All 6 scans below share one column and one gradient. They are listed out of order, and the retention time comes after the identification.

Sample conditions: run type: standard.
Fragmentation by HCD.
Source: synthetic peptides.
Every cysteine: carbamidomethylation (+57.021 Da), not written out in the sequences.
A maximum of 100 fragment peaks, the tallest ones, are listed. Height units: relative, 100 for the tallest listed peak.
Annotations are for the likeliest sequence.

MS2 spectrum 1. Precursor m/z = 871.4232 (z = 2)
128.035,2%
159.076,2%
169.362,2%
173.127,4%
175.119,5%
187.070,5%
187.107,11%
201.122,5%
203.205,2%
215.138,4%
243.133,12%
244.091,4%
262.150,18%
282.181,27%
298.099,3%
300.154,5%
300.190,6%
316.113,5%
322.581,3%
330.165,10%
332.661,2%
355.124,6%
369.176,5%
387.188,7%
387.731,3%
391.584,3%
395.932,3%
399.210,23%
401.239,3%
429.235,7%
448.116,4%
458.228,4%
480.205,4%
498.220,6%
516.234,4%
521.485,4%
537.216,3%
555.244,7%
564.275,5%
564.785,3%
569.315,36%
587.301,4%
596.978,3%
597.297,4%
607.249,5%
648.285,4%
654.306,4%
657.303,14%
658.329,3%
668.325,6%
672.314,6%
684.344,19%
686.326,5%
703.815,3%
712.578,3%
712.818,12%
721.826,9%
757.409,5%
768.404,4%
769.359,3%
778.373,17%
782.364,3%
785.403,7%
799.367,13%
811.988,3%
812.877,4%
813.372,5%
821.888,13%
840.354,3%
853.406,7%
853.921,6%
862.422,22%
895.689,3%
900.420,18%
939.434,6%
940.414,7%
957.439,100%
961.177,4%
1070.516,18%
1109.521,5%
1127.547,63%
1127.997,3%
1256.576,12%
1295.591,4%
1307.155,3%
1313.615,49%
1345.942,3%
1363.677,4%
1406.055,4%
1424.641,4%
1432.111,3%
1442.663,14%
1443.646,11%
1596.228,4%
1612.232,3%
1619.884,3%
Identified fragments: 175.119 [y1], 262.150 [y2], 399.210 [y3], 569.315 [y5], 684.344 [y6], 799.367 [y7], 900.420 [y8], 957.439 [y9], 1070.516 [y10], 1127.547 [y11], 564.275 [y11++], 1256.576 [y12], 1313.615 [y13], 657.303 [y13++], 1442.663 [y14], 721.826 [y14++], 778.373 [y15++], 821.888 [y16++], 187.107 [b2], 300.190 [b3], 429.235 [b4], 672.314 [b7], 785.403 [b8], 939.434 [y9-H2O], 940.414 [y9-NH3], 1109.521 [y11-H2O], 1295.591 [y13-H2O], 1424.641 [y14-H2O], 712.818 [y14-H2O++], 769.359 [y15-H2O++], 812.877 [y16-H2O++], 813.372 [y16-NH3++], 282.181 [b3-H2O], 597.297 [b6-H2O], 654.306 [b7-H2O], 401.239 [a4], 757.409 [a8], 862.422 [precursor-H2O++], 159.076 [GT internal], 173.127 [SL-CO internal], 187.070 [EG internal], 201.122 [SL internal], 215.138 [LE-CO internal], 243.133 [LE internal], 244.091 [GEG internal], 300.154 [LEG internal], 316.113 [EGE internal], 330.165 [SLE internal], 387.188 [SLEG internal]
Suggested sequence: VSLEGEGLGTDDGLHSR
How sure: 99%
tR = 33.6 min

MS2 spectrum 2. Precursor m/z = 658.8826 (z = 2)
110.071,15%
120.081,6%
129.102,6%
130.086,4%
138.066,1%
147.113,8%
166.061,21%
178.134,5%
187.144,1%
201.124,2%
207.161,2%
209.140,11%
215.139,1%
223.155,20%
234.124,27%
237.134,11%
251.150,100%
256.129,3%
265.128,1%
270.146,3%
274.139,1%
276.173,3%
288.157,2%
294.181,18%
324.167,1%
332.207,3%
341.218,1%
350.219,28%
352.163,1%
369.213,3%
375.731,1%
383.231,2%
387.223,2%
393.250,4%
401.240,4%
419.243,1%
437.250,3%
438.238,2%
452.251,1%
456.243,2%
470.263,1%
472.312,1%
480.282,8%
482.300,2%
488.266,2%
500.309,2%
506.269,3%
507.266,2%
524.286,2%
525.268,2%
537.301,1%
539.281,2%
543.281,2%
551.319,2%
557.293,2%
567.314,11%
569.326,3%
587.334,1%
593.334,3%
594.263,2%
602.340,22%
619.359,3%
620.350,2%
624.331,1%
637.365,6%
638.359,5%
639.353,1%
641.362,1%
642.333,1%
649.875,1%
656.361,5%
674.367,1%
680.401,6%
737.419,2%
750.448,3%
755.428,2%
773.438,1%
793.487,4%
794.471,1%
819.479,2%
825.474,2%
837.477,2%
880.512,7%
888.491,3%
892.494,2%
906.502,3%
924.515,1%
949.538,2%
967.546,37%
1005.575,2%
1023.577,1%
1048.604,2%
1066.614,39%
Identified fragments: 147.113 [y1], 294.181 [y2], 393.250 [y3], 480.282 [y4], 567.314 [y5], 680.401 [y6], 793.487 [y7], 880.512 [y8], 967.546 [y9], 1066.614 [y10], 602.340 [y11++], 251.150 [b2], 350.219 [b3], 437.250 [b4], 524.286 [b5], 637.365 [b6], 750.448 [b7], 375.731 [b7++], 837.477 [b8], 419.243 [b8++], 924.515 [b9], 1023.577 [b10], 129.102 [y1-H2O], 130.086 [y1-NH3], 276.173 [y2-H2O], 949.538 [y9-H2O], 1048.604 [y10-H2O], 593.334 [y11-H2O++], 332.207 [b3-H2O], 506.269 [b5-H2O], 619.359 [b6-H2O], 819.479 [b8-H2O], 906.502 [b9-H2O], 1005.575 [b10-H2O], 223.155 [a2], 649.875 [precursor-H2O++], 201.124 [SL internal], 209.140 [HV-CO internal], 237.134 [HV internal], 256.129 [VSS-H2O internal], 270.146 [SSL-H2O internal], 274.139 [VSS internal], 288.157 [SSL internal], 324.167 [HVS internal], 387.223 [VSSL internal], 401.240 [SSLL internal], 110.071 [H immonium], 120.081 [F immonium]
Suggested sequence: LHVSSLLSSVFK
How sure: 99%
tR = 52.7 min

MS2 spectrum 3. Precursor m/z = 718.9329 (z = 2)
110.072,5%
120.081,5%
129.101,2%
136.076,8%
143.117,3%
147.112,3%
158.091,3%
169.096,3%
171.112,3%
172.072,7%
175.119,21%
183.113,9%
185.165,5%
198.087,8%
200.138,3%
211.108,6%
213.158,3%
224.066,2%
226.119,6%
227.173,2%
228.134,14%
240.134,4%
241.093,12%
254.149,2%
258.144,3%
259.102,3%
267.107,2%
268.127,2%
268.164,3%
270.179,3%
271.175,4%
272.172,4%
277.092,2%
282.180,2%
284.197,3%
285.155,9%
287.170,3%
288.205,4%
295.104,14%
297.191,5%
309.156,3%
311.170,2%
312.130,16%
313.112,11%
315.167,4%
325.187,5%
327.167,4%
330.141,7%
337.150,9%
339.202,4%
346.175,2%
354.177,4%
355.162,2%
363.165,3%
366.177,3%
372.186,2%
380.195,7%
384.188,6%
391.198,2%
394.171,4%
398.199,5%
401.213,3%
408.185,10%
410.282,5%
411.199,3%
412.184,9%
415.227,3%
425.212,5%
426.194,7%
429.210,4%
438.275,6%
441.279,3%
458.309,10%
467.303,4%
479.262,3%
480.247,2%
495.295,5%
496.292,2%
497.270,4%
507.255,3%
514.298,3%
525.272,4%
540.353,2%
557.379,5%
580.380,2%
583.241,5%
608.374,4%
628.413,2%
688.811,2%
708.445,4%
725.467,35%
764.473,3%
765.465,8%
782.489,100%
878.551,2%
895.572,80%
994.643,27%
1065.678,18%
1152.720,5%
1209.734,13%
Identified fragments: 175.119 [y1], 288.205 [y2], 458.309 [y4], 557.379 [y5], 628.413 [y6], 725.467 [y7], 782.489 [y8], 895.572 [y9], 994.643 [y10], 1065.678 [y11], 1152.720 [y12], 1209.734 [y13], 228.134 [b2], 285.155 [b3], 372.186 [b4], 158.091 [y1-NH3], 271.175 [y2-NH3], 441.279 [y4-NH3], 540.353 [y5-NH3], 708.445 [y7-NH3], 765.465 [y8-NH3], 878.551 [y9-NH3], 211.108 [b2-NH3], 268.127 [b3-NH3], 354.177 [b4-H2O], 355.162 [b4-NH3], 425.212 [b5-H2O], 426.194 [b5-NH3], 525.272 [b6-NH3], 200.138 [a2], 143.117 [AV-CO internal], 169.096 [PA internal], 171.112 [AV internal], 172.072 [NG internal], 185.165 [VL-CO internal], 213.158 [VL internal], 226.119 [GPA internal], 227.173 [LL internal], 240.134 [SAV-H2O internal], 241.093 [NGS-H2O internal], 258.144 [SAV internal], 259.102 [NGS internal], 268.164 [LGP internal], 270.179 [VLG internal], 284.197 [AVL internal], 315.167 [GSAV internal], 325.187 [GPAV internal], 330.141 [NGSA internal], 339.202 [LGPA internal], 438.275 [PAVGL internal]
Suggested sequence: LNGSAVLGPAVGLLR
How sure: 99%
tR = 51.9 min

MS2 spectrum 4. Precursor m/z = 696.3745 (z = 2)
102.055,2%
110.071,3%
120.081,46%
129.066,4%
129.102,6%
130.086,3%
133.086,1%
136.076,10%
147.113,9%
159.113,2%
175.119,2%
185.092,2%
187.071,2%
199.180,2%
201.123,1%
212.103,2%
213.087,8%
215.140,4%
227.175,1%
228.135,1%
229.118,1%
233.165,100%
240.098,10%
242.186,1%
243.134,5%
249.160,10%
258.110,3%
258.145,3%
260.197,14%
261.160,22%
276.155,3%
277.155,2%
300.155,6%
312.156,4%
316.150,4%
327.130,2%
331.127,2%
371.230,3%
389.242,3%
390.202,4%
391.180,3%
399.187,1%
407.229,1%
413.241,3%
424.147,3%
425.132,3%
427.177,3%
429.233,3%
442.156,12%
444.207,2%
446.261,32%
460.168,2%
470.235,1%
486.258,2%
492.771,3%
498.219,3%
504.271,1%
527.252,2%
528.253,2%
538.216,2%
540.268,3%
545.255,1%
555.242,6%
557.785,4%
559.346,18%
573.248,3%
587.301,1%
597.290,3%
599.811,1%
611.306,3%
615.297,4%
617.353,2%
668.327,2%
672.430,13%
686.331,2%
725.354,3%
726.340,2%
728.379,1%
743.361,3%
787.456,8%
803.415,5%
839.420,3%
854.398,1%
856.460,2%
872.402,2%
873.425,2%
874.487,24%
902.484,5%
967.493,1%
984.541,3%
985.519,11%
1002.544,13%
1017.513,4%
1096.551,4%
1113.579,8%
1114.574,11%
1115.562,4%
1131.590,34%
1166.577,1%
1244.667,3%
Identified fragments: 147.113 [y1], 260.197 [y2], 389.242 [y3], 446.261 [y4], 559.346 [y5], 672.430 [y6], 787.456 [y7], 874.487 [y8], 1002.544 [y9], 1131.590 [y10], 1244.667 [y11], 261.160 [b2], 390.202 [b3], 129.102 [y1-H2O], 130.086 [y1-NH3], 242.186 [y2-H2O], 371.230 [y3-H2O], 429.233 [y4-NH3], 984.541 [y9-H2O], 985.519 [y9-NH3], 492.771 [y9-H2O++], 1113.579 [y10-H2O], 557.785 [y10-NH3++], 233.165 [a2], 187.071 [GE internal], 199.180 [LL-CO internal], 201.123 [DL-CO internal], 215.140 [IE-CO internal], 227.175 [LL internal], 229.118 [DL internal], 240.098 [EQ-H2O internal], 243.134 [IE internal], 258.110 [EQ internal], 300.155 [LGE internal], 316.150 [SDL internal], 331.127 [QSD internal], 413.241 [LLGE internal], 444.207 [QSDL internal], 460.168 [EQSD internal], 102.055 [E immonium], 120.081 [F immonium], 1114.574 [y10-H2O isotope]
Suggested sequence: FIEQSDLLGELK
How sure: 99%
tR = 47.9 min

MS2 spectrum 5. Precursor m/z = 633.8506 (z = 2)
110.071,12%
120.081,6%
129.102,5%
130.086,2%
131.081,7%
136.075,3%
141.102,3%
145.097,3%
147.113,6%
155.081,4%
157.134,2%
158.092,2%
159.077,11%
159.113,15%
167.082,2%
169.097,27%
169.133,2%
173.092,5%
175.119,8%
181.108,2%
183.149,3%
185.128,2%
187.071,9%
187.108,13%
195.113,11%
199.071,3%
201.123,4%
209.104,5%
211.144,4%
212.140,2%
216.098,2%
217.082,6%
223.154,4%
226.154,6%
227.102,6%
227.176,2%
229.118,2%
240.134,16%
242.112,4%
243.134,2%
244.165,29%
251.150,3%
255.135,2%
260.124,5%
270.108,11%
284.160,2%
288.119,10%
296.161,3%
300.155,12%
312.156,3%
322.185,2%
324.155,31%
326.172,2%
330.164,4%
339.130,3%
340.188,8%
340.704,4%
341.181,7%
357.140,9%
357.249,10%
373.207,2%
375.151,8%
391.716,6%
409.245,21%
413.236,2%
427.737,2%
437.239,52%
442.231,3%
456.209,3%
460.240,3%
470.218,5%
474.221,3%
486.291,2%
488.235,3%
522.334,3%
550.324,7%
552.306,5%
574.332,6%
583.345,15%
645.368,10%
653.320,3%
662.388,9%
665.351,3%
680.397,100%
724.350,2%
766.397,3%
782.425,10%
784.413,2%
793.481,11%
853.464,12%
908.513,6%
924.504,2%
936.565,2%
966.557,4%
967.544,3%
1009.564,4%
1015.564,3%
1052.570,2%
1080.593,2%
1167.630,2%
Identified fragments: 147.113 [y1], 244.165 [y2], 357.249 [y3], 486.291 [y4], 583.345 [y5], 680.397 [y6], 340.704 [y6++], 793.481 [y7], 908.513 [y8], 1009.564 [y9], 1080.593 [y10], 1167.630 [y11], 187.108 [b2], 474.221 [b5], 129.102 [y1-H2O], 130.086 [y1-NH3], 226.154 [y2-H2O], 662.388 [y6-H2O], 169.097 [b2-H2O], 240.134 [b3-H2O], 341.181 [b4-H2O], 456.209 [b5-H2O], 159.113 [a2], 242.112 [SAT-H2O internal], 260.124 [SAT internal], 270.108 [ATD-H2O internal], 288.119 [ATD internal], 312.156 [TDL-H2O internal], 324.155 [PPE internal], 326.172 [DLP internal], 330.164 [TDL internal], 340.188 [PEL internal], 375.151 [SATD internal], 437.239 [LPPE internal]
Suggested sequence: VSATDLPPELPK
How sure: 99%
tR = 39.4 min

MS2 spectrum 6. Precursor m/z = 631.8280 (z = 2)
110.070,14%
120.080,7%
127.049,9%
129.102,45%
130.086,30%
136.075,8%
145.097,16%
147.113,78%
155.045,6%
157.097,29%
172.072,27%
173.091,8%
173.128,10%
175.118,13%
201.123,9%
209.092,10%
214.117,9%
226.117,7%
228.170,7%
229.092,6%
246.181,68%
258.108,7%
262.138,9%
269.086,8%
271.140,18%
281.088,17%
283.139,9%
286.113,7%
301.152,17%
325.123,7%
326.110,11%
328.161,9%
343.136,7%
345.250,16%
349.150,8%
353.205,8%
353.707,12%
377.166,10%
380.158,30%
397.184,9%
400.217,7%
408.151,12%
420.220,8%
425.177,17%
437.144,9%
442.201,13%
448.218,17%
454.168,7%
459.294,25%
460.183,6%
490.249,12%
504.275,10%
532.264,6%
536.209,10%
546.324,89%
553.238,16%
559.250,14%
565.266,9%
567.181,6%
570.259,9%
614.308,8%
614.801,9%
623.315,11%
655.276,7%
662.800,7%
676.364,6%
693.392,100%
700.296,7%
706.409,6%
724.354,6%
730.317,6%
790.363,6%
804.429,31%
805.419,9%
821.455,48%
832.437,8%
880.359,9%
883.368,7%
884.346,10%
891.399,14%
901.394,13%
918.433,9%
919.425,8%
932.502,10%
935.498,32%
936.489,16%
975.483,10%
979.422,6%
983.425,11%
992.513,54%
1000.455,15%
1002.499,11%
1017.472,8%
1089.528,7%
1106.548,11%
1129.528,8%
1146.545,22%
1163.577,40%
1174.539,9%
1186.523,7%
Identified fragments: 147.113 [y1], 246.181 [y2], 345.250 [y3], 459.294 [y4], 546.324 [y5], 693.392 [y6], 821.455 [y7], 935.498 [y8], 992.513 [y9], 1106.548 [y10], 1163.577 [y11], 157.097 [b2], 271.140 [b3], 328.161 [b4], 442.201 [b5], 570.259 [b6], 1017.472 [b10], 130.086 [y1-NH3], 228.170 [y2-H2O], 676.364 [y6-NH3], 804.429 [y7-NH3], 975.483 [y9-NH3], 1089.528 [y10-NH3], 1146.545 [y11-NH3], 425.177 [b5-NH3], 553.238 [b6-NH3], 700.296 [b7-NH3], 1000.455 [b10-NH3], 129.102 [a2], 623.315 [precursor-NH3++], 172.072 [GN internal], 214.117 [NV internal], 229.092 [GNG internal], 283.139 [SNV-H2O internal], 286.113 [NGN internal], 301.152 [SNV internal], 343.136 [GNGN internal], 349.150 [FSN internal], 400.217 [SNVV internal], 448.218 [FSNV internal], 120.080 [F immonium]
Suggested sequence: VGNGNQFSNVVK
How sure: 99%
tR = 29.4 min